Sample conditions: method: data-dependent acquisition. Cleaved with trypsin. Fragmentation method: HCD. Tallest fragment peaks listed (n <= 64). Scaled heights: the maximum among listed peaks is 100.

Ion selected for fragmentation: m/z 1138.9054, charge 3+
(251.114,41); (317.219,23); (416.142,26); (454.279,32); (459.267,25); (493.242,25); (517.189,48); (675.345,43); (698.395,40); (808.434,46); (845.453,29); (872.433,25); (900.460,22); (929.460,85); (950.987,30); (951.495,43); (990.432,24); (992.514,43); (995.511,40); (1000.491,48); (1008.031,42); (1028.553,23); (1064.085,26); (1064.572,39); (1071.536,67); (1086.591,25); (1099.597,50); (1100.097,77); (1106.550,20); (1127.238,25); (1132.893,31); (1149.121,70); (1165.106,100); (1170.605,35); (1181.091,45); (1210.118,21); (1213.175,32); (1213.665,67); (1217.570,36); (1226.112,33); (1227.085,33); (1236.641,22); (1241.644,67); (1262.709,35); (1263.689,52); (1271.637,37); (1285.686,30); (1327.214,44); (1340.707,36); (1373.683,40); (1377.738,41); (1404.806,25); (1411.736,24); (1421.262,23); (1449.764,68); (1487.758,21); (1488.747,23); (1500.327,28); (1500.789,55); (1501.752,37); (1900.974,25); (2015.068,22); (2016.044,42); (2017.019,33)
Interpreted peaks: 317.22 y2 | 416.14 b4 | 454.28 y3 | 517.19 b5 | 900.46 y15^2+ | 950.99 y16^2+ | 951.50 y16^2+ iso1 | 995.51 y8 | 1064.09 y18^2+ | 1099.60 y19^2+ | 1100.10 y19^2+ iso1 | 1106.55 y9-17 | 1132.89 precursor-18^3+ | 1149.12 y20^2+ | 1213.18 y21^2+ | 1236.64 y10 | 1262.71 y22^2+ | 1327.21 y23^2+ | 1373.68 y11 | 1377.74 y24^2+ | 1421.26 y25^2+ | 1449.76 y26^2+ | 1487.76 y12 | 1900.97 y16
Leading candidate: DANDTGSTEVQVALLTAQINHLQGHFAEHK[Acetyl]K - tentative, 45%; else DANDTGSTEVQVALLTAQINHLQGHFAEHKK[Acetyl] - tentative, 40%
Measured neutral mass: 3413.694 Da